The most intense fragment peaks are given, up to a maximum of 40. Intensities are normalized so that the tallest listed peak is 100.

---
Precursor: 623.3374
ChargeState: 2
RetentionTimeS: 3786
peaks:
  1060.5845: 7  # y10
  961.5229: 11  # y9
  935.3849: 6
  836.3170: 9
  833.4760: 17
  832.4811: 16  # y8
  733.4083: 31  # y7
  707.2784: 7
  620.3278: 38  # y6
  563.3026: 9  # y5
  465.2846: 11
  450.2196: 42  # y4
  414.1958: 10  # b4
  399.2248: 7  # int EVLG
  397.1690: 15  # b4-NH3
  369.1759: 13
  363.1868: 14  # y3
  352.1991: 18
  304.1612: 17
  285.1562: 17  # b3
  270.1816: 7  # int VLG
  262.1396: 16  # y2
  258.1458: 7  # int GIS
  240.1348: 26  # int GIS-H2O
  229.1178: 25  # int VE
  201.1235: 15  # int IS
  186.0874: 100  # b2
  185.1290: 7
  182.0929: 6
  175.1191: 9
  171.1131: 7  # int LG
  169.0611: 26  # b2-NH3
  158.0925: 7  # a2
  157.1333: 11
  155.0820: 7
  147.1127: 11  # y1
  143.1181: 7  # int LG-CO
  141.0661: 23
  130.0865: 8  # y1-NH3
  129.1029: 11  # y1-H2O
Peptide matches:
- ANVEVLGISTDK, probability 0.99
Explained intensity: 76%
Backbone bonds with an ion: 10 of 11
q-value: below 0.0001
Neutral mass: 1244.660 Da
Another precursor seems to contribute: ITHIPTGIVVEC[Carbamidomethyl]QDER/3 at m/z 622.98, with y1 175.1191, y2 304.1612, b3 352.1991, b4 465.2846, y5 707.2784, y6 836.3170, y7 935.3849

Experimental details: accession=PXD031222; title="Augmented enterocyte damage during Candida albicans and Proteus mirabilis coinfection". The study's record names Candida albicans and Proteus mirabilis HI4320. The sample was digested using trypsin. The instrument in this experiment was Q Exactive HF.